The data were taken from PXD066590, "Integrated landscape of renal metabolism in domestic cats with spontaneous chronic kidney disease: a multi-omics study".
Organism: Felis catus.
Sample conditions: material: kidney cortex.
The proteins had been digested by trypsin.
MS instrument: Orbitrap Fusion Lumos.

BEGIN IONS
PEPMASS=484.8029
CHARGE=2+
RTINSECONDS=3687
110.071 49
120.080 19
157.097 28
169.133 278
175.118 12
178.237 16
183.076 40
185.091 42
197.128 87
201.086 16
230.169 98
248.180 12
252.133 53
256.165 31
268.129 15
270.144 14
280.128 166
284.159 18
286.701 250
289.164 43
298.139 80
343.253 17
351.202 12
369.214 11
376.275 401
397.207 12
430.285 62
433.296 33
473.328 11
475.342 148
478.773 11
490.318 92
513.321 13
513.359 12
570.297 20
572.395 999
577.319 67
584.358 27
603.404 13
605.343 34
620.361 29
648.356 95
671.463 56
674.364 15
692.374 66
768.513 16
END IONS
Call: [+42.0106]-ASPVPVK[+229.1629]
Confidence: 99%
Formula: C42[13C]4H78N9[15N]O12 | Calculated mass: 967.5905 Da | Error: +0.7 ppm | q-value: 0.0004 | Precursor neutral mass: 967.591 Da | Order not fixed by the main ion series: A1-S2
Assignments: 572.395 = y3; 376.275 = y1; 169.133 = int PV-CO; 280.128 = b3-H2O; 475.342 = y2; 230.169 = tag ion; 197.128 = int PV; 298.139 = b3; 671.463 = y4; 185.091 = int SP; 183.076 = b2-H2O; 157.097 = int SP-CO; 284.159 = int SPV; 201.086 = b2; 768.513 = y5; 270.144 = a3; 397.207 = b4; 369.214 = a4